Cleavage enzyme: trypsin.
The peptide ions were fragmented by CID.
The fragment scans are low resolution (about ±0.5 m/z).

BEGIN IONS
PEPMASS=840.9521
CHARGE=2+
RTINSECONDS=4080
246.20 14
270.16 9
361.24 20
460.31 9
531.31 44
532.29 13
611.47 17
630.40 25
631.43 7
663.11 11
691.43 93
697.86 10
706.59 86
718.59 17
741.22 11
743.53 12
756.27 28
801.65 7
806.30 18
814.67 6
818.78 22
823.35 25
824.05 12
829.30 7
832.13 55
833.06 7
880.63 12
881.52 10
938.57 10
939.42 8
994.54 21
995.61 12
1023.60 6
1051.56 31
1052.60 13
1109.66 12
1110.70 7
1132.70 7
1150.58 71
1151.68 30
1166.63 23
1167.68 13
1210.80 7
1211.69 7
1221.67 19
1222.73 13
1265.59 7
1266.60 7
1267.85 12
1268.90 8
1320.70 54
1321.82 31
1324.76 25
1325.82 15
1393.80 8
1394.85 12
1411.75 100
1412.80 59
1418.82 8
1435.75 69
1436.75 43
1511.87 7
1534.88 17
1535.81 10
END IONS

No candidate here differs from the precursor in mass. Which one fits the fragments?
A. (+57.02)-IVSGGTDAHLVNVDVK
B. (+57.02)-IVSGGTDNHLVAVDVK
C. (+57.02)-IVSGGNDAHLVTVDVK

(B)
Match counts for b and y ions: 19 for A, 27 for B and 17 for C.

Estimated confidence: fairly confident, 85%
Peak assignments: 246.20 -> y2; 270.16 -> b2; 361.24 -> y3; 460.31 -> y4; 531.31 -> y5; 532.29 -> y5 isotope; 611.47 -> b12²⁺; 630.40 -> y6; 631.43 -> y6 isotope; 663.11 -> y13²⁺; 706.59 -> y14²⁺; 718.59 -> b14²⁺; 743.53 -> y7; 756.27 -> y15²⁺; 832.13 -> precursor-H2O²⁺; 880.63 -> y8; 938.57 -> b9; 994.54 -> y9; 995.61 -> y9 isotope; 1023.60 -> a10; 1051.56 -> b10; 1052.60 -> b10 isotope; 1109.66 -> y10; 1110.70 -> y10 isotope; 1132.70 -> b11-H2O; 1150.58 -> b11; 1151.68 -> b11 isotope; 1210.80 -> y11; 1221.67 -> b12; 1222.73 -> b12 isotope; 1320.70 -> b13; 1321.82 -> b13 isotope; 1324.76 -> y13; 1325.82 -> y13 isotope; 1393.80 -> y14-H2O; 1411.75 -> y14; 1412.80 -> y14 isotope; 1418.82 -> b14-NH3; 1435.75 -> b14; 1436.75 -> b14 isotope; 1534.88 -> b15; 1535.81 -> b15 isotope